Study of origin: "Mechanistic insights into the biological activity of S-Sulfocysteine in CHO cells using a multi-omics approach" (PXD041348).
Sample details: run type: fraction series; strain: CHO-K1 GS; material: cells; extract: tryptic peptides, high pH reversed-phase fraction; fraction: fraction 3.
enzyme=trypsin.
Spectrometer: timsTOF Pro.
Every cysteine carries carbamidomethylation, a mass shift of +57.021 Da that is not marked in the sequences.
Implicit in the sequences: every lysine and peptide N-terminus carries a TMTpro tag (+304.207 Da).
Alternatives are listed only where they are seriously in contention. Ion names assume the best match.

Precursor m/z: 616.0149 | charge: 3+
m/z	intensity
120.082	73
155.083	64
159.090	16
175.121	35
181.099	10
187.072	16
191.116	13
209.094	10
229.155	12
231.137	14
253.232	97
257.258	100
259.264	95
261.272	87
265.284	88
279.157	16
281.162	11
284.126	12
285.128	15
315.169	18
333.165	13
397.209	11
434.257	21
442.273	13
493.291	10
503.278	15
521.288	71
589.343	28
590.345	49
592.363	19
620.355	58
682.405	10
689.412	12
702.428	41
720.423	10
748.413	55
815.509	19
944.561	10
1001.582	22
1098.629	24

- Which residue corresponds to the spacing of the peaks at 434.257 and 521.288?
  The peaks are 87.031 apart, matching serine (S) with residue mass 87.032.

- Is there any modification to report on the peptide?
  The answer is no.

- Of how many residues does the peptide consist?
  14 amino acid residues.

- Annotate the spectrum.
  120.082: F immonium; 175.121: y1; 284.126: PGE internal; 397.209: PGEL internal; 434.257: b1; 442.273: y4; 493.291: a2; 503.278: b2-H2O; 521.288: b2; 589.343: y5; 592.363: a3; 620.355: b3; 702.428: y6; 720.423: a4; 748.413: b4; 815.509: y7; 944.561: y8; 1001.582: y9; 1098.629: y10

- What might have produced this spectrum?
  ESVQPGELLFAVPR
Estimated probability: 0.99

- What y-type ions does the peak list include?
  y1, y4, y5, y6, y7, y8, y9 and y10.

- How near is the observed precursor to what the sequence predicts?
  The computed m/z is 616.0180; the error is therefore -5.0 ppm.

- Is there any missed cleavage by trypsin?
  It has none.

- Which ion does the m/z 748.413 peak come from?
  The peak at m/z 748.413 is b4: the first 4 residues (ESVQ), charge 1+.